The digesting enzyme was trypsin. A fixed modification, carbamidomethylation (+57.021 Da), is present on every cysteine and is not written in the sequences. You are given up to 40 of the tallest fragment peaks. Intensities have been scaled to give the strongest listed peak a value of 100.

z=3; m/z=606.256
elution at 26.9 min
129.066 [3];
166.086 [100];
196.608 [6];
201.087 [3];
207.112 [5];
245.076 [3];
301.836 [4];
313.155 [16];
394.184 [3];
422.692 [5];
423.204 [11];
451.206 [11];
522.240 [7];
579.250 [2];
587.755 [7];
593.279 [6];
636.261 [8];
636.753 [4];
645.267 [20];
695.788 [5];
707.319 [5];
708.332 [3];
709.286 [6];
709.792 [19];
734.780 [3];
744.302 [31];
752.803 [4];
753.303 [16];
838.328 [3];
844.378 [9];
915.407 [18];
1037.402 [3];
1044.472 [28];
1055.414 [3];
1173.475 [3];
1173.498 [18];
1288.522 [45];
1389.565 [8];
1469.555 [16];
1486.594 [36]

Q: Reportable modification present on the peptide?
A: No, there is none to report.

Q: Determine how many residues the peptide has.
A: Residues: 17.

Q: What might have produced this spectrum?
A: GAANHAANHAEEDESFF (99%)

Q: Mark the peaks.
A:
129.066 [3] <b2>;
166.086 [100] <y1>;
196.608 [6] <none>;
201.087 [3] <int AE>;
207.112 [5] <none>;
245.076 [3] <int ED>;
301.836 [4] <none>;
313.155 [16] <y2>;
394.184 [3] <int AANH>;
422.692 [5] <b9(2+)>;
423.204 [11] <none>;
451.206 [11] <b5>;
522.240 [7] <b6>;
579.250 [2] <none>;
587.755 [7] <none>;
593.279 [6] <b7>;
636.261 [8] <b13-17(2+)>;
636.753 [4] <none>;
645.267 [20] <none>;
695.788 [5] <none>;
707.319 [5] <b8>;
708.332 [3] <none>;
709.286 [6] <b14(2+)>;
709.792 [19] <none>;
734.780 [3] <none>;
744.302 [31] <none>;
752.803 [4] <b15(2+)>;
753.303 [16] <none>;
838.328 [3] <none>;
844.378 [9] <b9>;
915.407 [18] <b10>;
1037.402 [3] <none>;
1044.472 [28] <none>;
1055.414 [3] <none>;
1173.475 [3] <none>;
1173.498 [18] <b12>;
1288.522 [45] <b13>;
1389.565 [8] <none>;
1469.555 [16] <none>;
1486.594 [36] <b15-18>

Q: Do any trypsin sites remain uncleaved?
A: None present.

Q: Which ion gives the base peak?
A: The annotation at m/z 166.086 is y1, which stands for the last residue (F), charge 1+.